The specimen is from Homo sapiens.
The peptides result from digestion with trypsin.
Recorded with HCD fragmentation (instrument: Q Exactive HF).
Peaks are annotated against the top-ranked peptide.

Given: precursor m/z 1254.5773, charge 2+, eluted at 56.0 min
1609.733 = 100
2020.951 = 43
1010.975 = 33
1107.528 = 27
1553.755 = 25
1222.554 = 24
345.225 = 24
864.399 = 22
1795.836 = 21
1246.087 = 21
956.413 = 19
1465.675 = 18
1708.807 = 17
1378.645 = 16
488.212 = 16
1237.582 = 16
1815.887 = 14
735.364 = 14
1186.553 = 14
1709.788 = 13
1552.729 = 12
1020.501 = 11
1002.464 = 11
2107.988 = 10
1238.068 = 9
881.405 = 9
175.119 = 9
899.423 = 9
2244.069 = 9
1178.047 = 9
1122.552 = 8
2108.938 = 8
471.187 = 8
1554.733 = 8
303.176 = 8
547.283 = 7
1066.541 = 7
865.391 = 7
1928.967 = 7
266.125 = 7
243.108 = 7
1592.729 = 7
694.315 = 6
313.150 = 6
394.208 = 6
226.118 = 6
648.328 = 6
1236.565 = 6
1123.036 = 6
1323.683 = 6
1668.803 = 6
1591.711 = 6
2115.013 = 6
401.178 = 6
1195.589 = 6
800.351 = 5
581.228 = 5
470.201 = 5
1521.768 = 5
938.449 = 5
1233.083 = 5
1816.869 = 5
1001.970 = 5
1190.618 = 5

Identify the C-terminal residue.
R, that is, arginine.

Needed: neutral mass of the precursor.
The expression (m/z − 1.00728) × 2 evaluates to 2507.140 Da.

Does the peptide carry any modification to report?
No, none to report.

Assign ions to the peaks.
175.12 -> y1+ +R; 345.23 -> y3+ +GL; 547.28 -> y5+ +SD; 648.33 -> y6+ +T; 735.36 -> y7+ +S; 864.40 -> y8+ +E; 1020.50 -> y10+ +GV; 1107.53 -> y11+ +S; 1222.55 -> y12+ +D; 1378.65 -> y14+ +GV; 1465.68 -> y15+ +S; 1552.73 -> y16+ +S; 1609.73 -> y17+ +G; 1708.81 -> y18+ +V; 1795.84 -> y19+ +S; 2020.95 -> y21+ +PQ; 1010.98 -> y21++; 2107.99 -> y22+ +S; 401.18 -> b4+; 488.21 -> b5+ +S; 800.35 -> b8+ +PQS; 899.42 -> b9+ +V; 1591.71 -> y17-H2O+; 1001.97 -> y21-H2O++; 1002.46 -> y21-NH3++; 470.20 -> b5-H2O+; 471.19 -> b5-NH3+; 881.41 -> b9-H2O+; 226.12 -> internal-PQ; 243.11 -> internal-NQ; 313.15 -> internal-QSP

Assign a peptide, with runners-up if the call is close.
SANQSPQSVGSSGVDSGVESTSDGLR (99%)

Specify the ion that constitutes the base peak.
The annotation at m/z 1609.733 is y17+, which stands for the last 17 residues (GSSGVDSGVESTSDGLR), charge 1+.

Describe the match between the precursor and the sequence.
With a calculated m/z of 1254.5759, the error comes to +1.1 ppm.

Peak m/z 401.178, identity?
m/z 401.178 corresponds to b4+, i.e. the first 4 residues (SANQ), charge 1+.

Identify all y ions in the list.
y1, y3, y5, y6, y7, y8, y10, y11, y12, y14, y15, y16, y17, y18, y19, y21 and y22.